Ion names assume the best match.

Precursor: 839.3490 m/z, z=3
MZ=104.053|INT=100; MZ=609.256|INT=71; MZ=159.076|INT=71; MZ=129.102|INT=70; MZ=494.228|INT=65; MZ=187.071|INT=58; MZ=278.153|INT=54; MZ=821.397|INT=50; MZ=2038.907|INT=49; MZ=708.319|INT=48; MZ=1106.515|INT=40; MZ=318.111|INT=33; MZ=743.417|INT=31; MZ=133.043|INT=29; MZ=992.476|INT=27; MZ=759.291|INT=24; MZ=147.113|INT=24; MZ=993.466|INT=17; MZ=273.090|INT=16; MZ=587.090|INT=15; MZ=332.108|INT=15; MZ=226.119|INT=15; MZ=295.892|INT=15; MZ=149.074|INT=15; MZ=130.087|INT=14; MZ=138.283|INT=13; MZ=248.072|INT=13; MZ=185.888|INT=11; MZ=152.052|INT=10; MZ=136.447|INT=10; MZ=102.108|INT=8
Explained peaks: [(147.11, "y1+ +K"), (278.15, "y2+ +M"), (494.23, "y4+ +SE"), (609.26, "y5+ +D"), (708.32, "y6+ +V"), (821.40, "y7+ +L"), (992.48, "y9+ +GN"), (1106.52, "y10+ +N"), (2038.91, "y19+"), (187.07, "b2+ +DA"), (318.11, "b3+ +M"), (129.10, "y1-H2O+"), (130.09, "y1-NH3+"), (159.08, "a2+"), (332.11, "DSE internal"), (104.05, "imm M"), (133.04, "imm C(cam)")]
Rank 1: DAMC[Carbamidomethyl]SSSANKENDNGNLVDSEMK
Conf.: 99%
PTMs: carbamidomethylation on C4 | Molecular formula: C96H158N30O43S3 | Matched intensity: 79% | Cleavages seen: 11 of 22 | Observed mass: 2515.025 Da | Stretches of unproven order: D1-A2, S5-D13, G15-N16, S20-E21

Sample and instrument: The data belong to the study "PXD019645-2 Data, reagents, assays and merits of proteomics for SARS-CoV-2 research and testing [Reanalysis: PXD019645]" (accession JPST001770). For digestion, trypsin was used. Data were collected on Orbitrap Fusion Lumos.